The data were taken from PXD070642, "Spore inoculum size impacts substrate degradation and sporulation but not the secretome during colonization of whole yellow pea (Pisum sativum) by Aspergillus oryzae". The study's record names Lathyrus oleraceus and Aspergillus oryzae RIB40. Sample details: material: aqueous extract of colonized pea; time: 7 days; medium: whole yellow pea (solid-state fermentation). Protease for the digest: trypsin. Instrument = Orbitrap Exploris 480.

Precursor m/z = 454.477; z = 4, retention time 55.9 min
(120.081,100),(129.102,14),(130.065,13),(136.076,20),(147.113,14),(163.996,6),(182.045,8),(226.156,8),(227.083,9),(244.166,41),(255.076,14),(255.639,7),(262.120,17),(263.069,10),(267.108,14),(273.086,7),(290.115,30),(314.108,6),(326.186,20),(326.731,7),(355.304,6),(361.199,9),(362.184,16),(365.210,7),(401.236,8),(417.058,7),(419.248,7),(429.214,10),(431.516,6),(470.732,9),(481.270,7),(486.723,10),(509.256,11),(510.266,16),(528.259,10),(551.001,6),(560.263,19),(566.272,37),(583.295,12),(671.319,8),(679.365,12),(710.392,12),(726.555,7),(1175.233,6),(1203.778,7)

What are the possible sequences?
QLHFGIFDM(+15.99)TVHEPK (prob. 0.99)

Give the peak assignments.
147.113: y1; 244.166: y2; 510.266: y4; 255.639: y4 2+; 710.392: y6; 429.214: y7 2+; 486.723: y8 2+; 560.263: y9 2+; 583.295: b5; 129.102: y1-H2O; 226.156: y2-H2O; 528.259: y9-CH4SO 2+; 361.199: b3-H2O; 362.184: b3-NH3; 509.256: b4-NH3; 566.272: b5-NH3; 679.365: b6-NH3; 470.732: b8-H2O 2+; 263.069: internal DM(+15.99); 267.108: internal HE; 120.081: Imm-F

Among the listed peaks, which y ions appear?
y1, y2, y4, y6, y7, y8 and y9.

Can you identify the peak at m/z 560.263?
Assignment for m/z 560.263: y9 2+, i.e. the last 9 residues (FDMTVHEPK), charge 2+.

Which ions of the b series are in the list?
b5.

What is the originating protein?
DNA, SC005 (AO090005000457, Q2USE5, Aspergillus oryzae), residues 580 to 594.